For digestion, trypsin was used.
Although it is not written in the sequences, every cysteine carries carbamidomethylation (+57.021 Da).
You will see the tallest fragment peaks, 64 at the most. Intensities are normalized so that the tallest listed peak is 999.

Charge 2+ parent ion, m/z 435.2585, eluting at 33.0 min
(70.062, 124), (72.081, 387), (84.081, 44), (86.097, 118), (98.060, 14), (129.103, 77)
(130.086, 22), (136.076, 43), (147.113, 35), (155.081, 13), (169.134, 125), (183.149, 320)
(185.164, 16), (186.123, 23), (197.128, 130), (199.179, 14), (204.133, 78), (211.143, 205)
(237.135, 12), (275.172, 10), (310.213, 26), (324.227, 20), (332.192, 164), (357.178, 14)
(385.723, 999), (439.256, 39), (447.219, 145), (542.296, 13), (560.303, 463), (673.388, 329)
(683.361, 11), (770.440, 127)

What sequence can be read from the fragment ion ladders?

The precursor ion (m/z 435.2585, charge 2+) has a neutral mass of 868.502 Da.

The y-ion series, read from the C-terminus, with a start of 19.018 (water plus a proton):
y1 147.113: +128.095 = K
y2 204.133: +57.020 = G
y3 275.172: +71.039 = A
y4 332.192: +57.020 = G
y5 447.219: +115.027 = D
y6 560.303: +113.084 = L/I
y7 673.388: +113.085 = L/I
y8 770.440: +97.052 = P
MH+ - last y ion: 99.07 = V

From the N-terminus, the b series, with one proton (1.007) as its origin:
b2 197.128: +196.121 = perhaps P + V (order unknown)
b3 310.213: +113.085 = L/I

Answer: the peptide is VPLLDGAGK, with calculated mass 868.502 Da. The ladders do not distinguish L from I.

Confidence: 99%
Peak labels: 385.723: y8^2+, 560.303: y6, 72.081: imm(V), 673.388: y7, 183.149: int(PL-CO), 211.143: int(PL), 332.192: y4, 447.219: y5, 197.128: b2, 770.440: y8, 169.134: a2, 86.097: imm(L/I), 204.133: y2, 129.103: y1-H2O, 84.081: imm(K-NH3), 439.256: int(PLLD), 147.113: y1, 310.213: b3, 186.123: y2-H2O, 130.086: y1-NH3, 324.227: int(PLL), 357.178: int(LDGA), 542.296: y6-H2O, 275.172: y3